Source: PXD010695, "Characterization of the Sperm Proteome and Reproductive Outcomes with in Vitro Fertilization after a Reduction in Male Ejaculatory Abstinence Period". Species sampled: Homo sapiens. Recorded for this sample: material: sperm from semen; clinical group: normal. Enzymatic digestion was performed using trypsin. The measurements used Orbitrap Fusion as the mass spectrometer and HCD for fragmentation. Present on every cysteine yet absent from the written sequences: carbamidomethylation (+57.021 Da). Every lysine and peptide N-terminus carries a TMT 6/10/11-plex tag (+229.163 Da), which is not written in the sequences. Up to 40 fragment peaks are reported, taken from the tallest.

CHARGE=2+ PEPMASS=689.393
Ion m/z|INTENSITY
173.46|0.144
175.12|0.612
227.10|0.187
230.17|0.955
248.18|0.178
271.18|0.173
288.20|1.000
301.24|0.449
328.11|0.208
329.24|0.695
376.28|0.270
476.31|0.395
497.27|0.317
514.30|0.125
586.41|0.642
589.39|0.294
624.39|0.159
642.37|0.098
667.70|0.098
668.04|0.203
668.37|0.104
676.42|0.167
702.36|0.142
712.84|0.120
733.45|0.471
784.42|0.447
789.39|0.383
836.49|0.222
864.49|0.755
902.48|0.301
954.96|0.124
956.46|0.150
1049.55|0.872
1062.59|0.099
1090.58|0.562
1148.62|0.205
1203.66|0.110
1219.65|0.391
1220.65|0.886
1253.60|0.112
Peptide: VFLSGMPELR
Conf.: 0.99
Close rivals: none
Monoisotopic mass: 1376.7689 Da | Matched intensity: 67% | Backbone bonds with an ion: 8 of 9
Peak assignments: 175.12 is y1; 227.10 is internal-PE; 230.17 is cleaved tag; 271.18 is y2-NH3; 288.20 is y2; 301.24 is a1; 329.24 is b1; 476.31 is b2; 497.27 is y4-NH3; 514.30 is y4; 589.39 is b3; 676.42 is b4; 702.36 is y6; 733.45 is b5; 789.39 is y7; 836.49 is a6; 864.49 is b6; 902.48 is y8; 1049.55 is y9; 1062.59 is a8; 1090.58 is b8; 1203.66 is b9